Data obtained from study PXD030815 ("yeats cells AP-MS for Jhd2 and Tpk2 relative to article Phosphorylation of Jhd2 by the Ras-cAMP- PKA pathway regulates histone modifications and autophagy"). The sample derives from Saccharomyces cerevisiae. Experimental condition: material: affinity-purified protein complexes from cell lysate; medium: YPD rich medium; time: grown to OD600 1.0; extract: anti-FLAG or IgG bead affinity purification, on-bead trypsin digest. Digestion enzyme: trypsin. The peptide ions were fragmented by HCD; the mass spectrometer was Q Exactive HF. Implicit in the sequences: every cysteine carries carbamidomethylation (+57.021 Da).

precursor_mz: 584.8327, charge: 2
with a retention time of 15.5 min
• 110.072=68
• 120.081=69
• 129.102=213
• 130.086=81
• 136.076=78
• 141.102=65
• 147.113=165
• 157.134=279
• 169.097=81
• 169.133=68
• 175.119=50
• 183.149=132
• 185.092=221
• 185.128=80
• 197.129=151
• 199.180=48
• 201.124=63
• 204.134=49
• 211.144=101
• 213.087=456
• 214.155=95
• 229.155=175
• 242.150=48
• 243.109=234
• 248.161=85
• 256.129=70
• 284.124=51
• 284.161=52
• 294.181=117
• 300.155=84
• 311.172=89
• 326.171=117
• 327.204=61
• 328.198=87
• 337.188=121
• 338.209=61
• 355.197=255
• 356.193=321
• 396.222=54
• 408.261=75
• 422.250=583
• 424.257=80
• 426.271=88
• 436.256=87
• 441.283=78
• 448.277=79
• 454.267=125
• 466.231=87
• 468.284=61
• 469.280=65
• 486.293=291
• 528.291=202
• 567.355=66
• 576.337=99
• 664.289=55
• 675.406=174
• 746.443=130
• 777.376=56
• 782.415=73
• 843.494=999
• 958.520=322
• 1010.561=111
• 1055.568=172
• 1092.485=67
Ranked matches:
#1 IPDPAVQSITK	near certain
PTMs: none
Elemental formula: C52H89N13O17
Calculated monoisotopic mass: 1167.6499 Da
Bond coverage: 9 of 10
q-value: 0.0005
From protein: Isocitrate dehydrogenase [NAD] subunit 2, mitochondrial (IDH2, P28241)
Species: Saccharomyces cerevisiae
Neutral mass: 1167.651 Da
Termini: one end was not made by the enzyme
Order not shown by the fragments: S8-I9
Fragment ions: 843.494 (y(8)), 422.250 (y(8)++), 958.520 (y(9)), 129.102 (y(1)-H2O), 528.291 (y(10)++), 675.406 (y(6)), 1055.568 (y(10)), 147.113 (y(1)), 183.149 (a(2)), 746.443 (y(7)), 326.171 (b(3)), 211.144 (b(2)), 576.337 (y(5)), 248.161 (y(2)), 130.086 (y(1)-NH3), 448.277 (y(4)), 338.209 (y(6)++), 396.222 (int. PAVQ), 284.124 (int. DPA)